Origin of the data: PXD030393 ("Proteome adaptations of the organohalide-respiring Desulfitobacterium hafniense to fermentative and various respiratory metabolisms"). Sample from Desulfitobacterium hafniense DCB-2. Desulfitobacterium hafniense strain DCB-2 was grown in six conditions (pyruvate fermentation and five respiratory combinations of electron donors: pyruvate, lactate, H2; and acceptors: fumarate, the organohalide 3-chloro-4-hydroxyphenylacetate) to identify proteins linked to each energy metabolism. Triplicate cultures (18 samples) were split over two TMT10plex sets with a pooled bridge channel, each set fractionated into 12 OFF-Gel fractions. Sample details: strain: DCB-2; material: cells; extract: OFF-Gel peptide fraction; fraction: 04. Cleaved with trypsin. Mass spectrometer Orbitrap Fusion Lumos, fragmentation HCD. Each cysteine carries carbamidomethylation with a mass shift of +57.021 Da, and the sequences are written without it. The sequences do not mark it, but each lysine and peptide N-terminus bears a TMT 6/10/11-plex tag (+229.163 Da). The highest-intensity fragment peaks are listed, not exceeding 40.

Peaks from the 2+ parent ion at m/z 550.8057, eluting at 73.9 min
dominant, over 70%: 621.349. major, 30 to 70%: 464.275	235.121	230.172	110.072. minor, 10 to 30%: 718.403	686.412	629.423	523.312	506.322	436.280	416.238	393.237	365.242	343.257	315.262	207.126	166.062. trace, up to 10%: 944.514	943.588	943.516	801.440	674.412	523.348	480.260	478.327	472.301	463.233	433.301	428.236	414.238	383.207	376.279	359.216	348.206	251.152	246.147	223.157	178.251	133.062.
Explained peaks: b3 621.349, whole tag 230.172, Imm-H 110.072, b4 718.403, b1 343.257, b2 506.322, a1 315.262, y3 383.207, y4 480.260, PHI internal 348.206, y2 246.147, y1 133.062, a2 478.327, b5²⁺ 428.236, y4-NH3 463.233
Call: IYDPHIN
Reliability: 99%
Modifications: only the fixed ones; Chemical formula: C48[13C]4H78N11[15N]O14; Theoretical neutral mass: 1099.5865 Da; Error: +9.4 ppm; Share of listed intensity explained: 49%; Protein match: Pyruvate kinase (Dhaf_2755, B8FWG8); Location: 342-348; Measured neutral mass: 1099.597 Da; Peptide ends: one end was not made by the enzyme